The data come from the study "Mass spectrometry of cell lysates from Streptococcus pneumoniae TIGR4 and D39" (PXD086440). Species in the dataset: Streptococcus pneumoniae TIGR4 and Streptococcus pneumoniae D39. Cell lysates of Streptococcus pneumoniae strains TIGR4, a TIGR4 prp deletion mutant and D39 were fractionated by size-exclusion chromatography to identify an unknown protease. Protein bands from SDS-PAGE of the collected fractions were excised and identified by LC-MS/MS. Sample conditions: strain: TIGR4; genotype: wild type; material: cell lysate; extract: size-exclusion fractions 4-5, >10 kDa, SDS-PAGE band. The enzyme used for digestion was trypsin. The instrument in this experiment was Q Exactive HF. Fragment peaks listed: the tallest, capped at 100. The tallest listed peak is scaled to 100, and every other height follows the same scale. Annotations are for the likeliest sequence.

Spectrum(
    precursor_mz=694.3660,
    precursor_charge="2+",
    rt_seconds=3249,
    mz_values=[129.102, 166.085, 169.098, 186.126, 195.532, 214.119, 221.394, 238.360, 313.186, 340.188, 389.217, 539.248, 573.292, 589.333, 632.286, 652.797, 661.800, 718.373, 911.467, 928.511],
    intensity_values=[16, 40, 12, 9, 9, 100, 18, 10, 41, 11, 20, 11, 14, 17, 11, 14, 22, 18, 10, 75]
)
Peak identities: 389.217 (y3), 589.333 (y5), 718.373 (y6), 928.511 (y8), 214.119 (b2), 313.186 (b3), 129.102 (y1-H2O), 186.126 (a2), 340.188 (int PLE)
Candidate: VNVM[+15.9949]PLESINQK
P(correct): 99%
Modified residues: oxidation on M4; Molecular formula: C59H102N16O20S; Calculated mass: 1386.7177 Da; Precursor error: -0.2 ppm; Explained intensity: 64%; Cleavages seen: 6 of 11; Observed mass: 1386.717 Da; Residues the ladder does not order: V1-N2, P5-L6, S8-I9, N10-K12